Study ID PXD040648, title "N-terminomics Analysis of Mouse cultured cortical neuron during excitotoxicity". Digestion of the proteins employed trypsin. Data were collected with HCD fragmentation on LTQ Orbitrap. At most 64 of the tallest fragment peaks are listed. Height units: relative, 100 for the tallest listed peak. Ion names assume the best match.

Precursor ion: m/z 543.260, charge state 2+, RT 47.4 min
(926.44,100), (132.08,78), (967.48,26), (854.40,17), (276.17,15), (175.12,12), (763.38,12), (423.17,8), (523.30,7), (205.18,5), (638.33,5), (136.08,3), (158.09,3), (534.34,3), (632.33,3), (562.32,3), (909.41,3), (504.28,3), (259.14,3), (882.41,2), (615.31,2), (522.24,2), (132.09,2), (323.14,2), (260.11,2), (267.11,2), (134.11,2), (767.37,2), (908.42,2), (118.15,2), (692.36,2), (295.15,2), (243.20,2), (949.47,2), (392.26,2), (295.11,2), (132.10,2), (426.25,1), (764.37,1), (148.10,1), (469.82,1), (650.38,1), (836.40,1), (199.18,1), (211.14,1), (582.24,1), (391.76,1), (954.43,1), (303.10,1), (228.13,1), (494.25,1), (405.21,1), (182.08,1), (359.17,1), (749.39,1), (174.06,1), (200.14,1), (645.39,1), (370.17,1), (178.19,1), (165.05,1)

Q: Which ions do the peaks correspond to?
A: 175.12 is y_1, 276.17 is y_2, 405.21 is y_3, 504.28 is y_4, 763.38 is y_6, 926.44 is y_7, 323.14 is b_2, 582.24 is b_4, 158.09 is y_1-NH3, 259.14 is y_2-NH3, 615.31 is y_5-NH3, 909.41 is y_7-NH3, 132.08 is a_1, 295.15 is a_2, 200.14 is int QV-CO, 228.13 is int QV, 260.11 is int MQ, 267.11 is int YM-CO, 295.11 is int YM, 359.17 is int MQV, 423.17 is int YMQ, 522.24 is int YMQV, 136.08 is imm Y

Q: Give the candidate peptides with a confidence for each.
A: (me2)-MYMQVETR
Estimated confidence: 90%

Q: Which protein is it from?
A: Cytochrome b-245 chaperone 1 (Cybc1, Q3TYS2), residues 1 to 8.

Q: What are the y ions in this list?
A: y1, y2, y3, y4, y6 and y7.

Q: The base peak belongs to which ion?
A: At m/z 926.44 the ion is y_7, which denotes the last 7 residues (YMQVETR), charge 1+.

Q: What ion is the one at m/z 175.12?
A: Identity of m/z 175.12: y_1 - the last residue (R), charge 1+.